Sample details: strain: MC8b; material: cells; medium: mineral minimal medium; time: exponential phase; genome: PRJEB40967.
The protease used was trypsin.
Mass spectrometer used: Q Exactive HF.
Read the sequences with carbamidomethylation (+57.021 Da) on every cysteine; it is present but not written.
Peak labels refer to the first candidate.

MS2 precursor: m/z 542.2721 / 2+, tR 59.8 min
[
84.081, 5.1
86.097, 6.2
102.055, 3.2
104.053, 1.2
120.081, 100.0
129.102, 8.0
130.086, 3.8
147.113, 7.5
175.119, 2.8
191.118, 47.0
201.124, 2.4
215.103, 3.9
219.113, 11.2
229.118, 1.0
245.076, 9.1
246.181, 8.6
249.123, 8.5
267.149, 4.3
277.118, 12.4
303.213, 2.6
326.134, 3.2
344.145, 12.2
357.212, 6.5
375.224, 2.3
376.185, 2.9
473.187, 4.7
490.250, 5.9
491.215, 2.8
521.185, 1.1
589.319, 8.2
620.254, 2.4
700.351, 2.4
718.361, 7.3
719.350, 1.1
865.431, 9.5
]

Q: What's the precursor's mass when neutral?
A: First m/z − 1.00728, then × 2: 1082.530 Da.

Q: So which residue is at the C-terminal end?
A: K, lysine.

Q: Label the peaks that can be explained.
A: immonium F (120.081) | a2 (191.118) | internal-FE (277.118) | internal-EVD (344.145) | b2 (219.113) | y7 (865.431) | internal-DE (245.076) | y2 (246.181) | internal-FE-CO (249.123) | y5 (589.319) | y1-H2O (129.102) | y1 (147.113) | y6 (718.361) | y3-H2O (357.212) | y4 (490.250) | immonium K-NH3 (84.081) | internal-EVDE (473.187) | internal-VD (215.103) | y1-NH3 (130.086) | internal-EVD-H2O (326.134) | immonium E (102.055) | internal-FEV (376.185) | internal-FEVD (491.215) | internal-EV-CO (201.124) | y6-H2O (700.351) | y3 (375.224) | internal-EV (229.118)

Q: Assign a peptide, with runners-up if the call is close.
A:
  AFFEVDEVK: 99%

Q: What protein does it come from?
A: Phenylalanine--tRNA ligase alpha subunit (pheS, A0A1I7MU67, Hyphomicrobium facile), residues 243 to 251; it is shared, with other genes numbering 1.

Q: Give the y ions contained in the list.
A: y1, y2, y3, y4, y5, y6 and y7.